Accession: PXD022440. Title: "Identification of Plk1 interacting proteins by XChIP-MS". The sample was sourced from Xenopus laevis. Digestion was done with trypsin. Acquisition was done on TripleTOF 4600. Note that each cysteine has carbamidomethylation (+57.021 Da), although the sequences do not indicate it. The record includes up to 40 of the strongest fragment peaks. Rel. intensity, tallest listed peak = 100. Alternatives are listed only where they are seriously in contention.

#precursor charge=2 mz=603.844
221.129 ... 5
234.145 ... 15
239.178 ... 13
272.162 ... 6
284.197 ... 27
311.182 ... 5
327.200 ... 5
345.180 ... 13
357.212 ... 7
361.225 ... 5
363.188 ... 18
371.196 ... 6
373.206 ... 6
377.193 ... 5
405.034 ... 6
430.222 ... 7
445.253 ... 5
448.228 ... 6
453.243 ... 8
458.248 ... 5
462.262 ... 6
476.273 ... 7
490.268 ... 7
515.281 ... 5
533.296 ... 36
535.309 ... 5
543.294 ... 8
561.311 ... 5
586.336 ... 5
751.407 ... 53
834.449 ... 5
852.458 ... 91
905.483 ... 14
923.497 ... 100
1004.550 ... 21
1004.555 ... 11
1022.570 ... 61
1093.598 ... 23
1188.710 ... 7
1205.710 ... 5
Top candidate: LAVATFAGIESK (prob. 99%)
PTMs: none
Explained intensity: 79%
Bond coverage: 9 of 11
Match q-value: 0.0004
Neutral mass: 1205.673 Da
Order not fixed by the main ion series: F6-A7, S11-K12
Fragment ions:
y9: 923.497
y8: 852.458
y10: 1022.570
y7: 751.407
y5: 533.296
b3: 284.197
y11: 1093.598
y10-H2O: 1004.550
y3: 363.188
y2: 234.145
y9-H2O: 905.483
y3-H2O: 345.180
y9-H2O++: 453.243
y4: 476.273
VAT internal: 272.162
AGIE internal: 371.196
y8-H2O: 834.449
y5-H2O: 515.281